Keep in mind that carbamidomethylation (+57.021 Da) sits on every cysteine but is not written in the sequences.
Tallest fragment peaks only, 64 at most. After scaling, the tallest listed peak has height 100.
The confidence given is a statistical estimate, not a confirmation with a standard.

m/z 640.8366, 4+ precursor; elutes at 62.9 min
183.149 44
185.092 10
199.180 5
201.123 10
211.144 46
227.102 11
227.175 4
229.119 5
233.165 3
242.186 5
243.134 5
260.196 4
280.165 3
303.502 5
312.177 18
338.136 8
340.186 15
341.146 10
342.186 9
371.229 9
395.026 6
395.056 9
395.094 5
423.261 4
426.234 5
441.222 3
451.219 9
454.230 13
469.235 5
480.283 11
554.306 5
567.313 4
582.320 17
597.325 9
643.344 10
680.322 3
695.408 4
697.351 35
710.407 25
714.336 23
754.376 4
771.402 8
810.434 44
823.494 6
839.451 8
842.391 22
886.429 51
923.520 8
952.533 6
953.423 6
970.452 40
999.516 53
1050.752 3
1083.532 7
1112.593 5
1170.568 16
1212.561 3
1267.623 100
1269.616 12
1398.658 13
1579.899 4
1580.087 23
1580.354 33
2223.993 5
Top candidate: LKEPELLEPIMPSIQQCLEHR
Estimated probability: 99%
Chemical formula: C112H186N30O34S2; Calculated mass: 2559.3189 Da; Mass error: -0.6 ppm; Backbone bonds with an ion: 16 of 20; Protein: Coatomer subunit beta (A0A3Q0KKR9); Location: 126-146; Species: Schistosoma mansoni; Stretches of unproven order: L1-K2, P4-E5, P9-I10, H20-R21
Fragment matches:
242.186: b2+
312.177: y2+
340.186: int(PEL)
342.186: int(PIM)
371.229: b3+
426.234: int(PSIQ)
441.222: y3+
554.306: y4+
597.325: b5+
710.407: b6+
714.336: y5+
823.494: b7+
842.391: y6+
952.533: b8+
953.423: y7-NH3+
970.452: y7+
1083.532: y8+
1170.568: y9+
1267.623: y10+
1398.658: y11+

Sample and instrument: The sample was taken from Schistosoma mansoni. Recorded for this sample: material: esophageal fragment; time: adult, 45 days after mouse infection. Proteolytic enzyme: trypsin.